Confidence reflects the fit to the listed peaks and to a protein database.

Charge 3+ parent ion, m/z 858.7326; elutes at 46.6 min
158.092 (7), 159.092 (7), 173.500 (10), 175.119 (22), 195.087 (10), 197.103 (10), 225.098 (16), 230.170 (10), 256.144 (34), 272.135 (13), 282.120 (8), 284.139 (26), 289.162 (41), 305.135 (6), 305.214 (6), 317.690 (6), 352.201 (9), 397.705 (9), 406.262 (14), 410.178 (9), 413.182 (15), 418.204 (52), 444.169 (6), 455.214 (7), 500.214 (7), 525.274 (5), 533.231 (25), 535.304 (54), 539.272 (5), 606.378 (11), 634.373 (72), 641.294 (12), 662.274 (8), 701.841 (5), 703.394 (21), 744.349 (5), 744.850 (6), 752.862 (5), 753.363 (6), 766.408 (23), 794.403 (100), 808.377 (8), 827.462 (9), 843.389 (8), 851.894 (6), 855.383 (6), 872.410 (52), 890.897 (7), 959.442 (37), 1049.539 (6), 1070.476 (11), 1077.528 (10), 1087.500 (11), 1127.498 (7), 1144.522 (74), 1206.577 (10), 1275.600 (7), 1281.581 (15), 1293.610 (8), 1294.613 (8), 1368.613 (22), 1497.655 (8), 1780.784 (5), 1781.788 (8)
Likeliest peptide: [+304.2071]-TEVC[+57.0215]PWESHGQSPLEDENR
P(correct): 99%
Monoisotopic mass: 2573.1777 Da
Mass error: -0.7 ppm
Share of listed intensity explained: 90%
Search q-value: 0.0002
Species: Rattus norvegicus
Neutral mass: 2573.176 Da
Order not fixed by the main ion series: P5-W6, P13-L14
Fragment annotation: 794.403 b4+, 1144.522 y10+, 634.373 b3+, 535.304 b2+, 418.204 y3+, 872.410 y7+, 289.162 y2+, 959.442 y8+, 256.144 int. PW-CO, 284.139 int. PW, 533.231 y4+, 766.408 a4+, 175.119 y1+, 1368.613 y12+, 225.098 int. SH, 413.182 int. PWE, 1281.581 y11+, 406.262 b1+, 272.135 y2-NH3+, 641.294 y11++, 606.378 a3+, 1087.500 y9+, 1070.476 y9-NH3+, 1206.577 b7+, 195.087 int. HG, 1077.528 b6+, 197.103 int. SH-CO, 410.178 int. SHGQ, 1294.613 b8+ M+1, 1293.610 b8+, 843.389 b12-NH3++, 282.120 int. SHG, 1781.788 y15+ M+1, 662.274 y5+, 1497.655 y13+, 808.377 b11++, 1127.498 y10-NH3+, 500.214 int. PWES, 890.897 y15++, 158.092 y1-NH3+, 1275.600 b8-H2O+, 455.214 int. PLED, 159.092 imm W, 851.894 b12++, 744.850 b10++ M+1, 855.383 y7-NH3+, 1049.539 a6+, 305.214 cleaved tag, 444.169 int. C[+57.0215]PW, 1780.784 y15+, 744.349 b10++

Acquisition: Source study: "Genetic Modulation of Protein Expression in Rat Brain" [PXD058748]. The sample was prepared from Rattus norvegicus. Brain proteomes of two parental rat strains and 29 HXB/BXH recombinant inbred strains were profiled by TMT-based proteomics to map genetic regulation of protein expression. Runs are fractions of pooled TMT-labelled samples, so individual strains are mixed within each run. Recorded for this sample: material: whole brain. Proteins were cut into peptides with trypsin. Mass spectrometer: Orbitrap Fusion. Fragmentation method: HCD.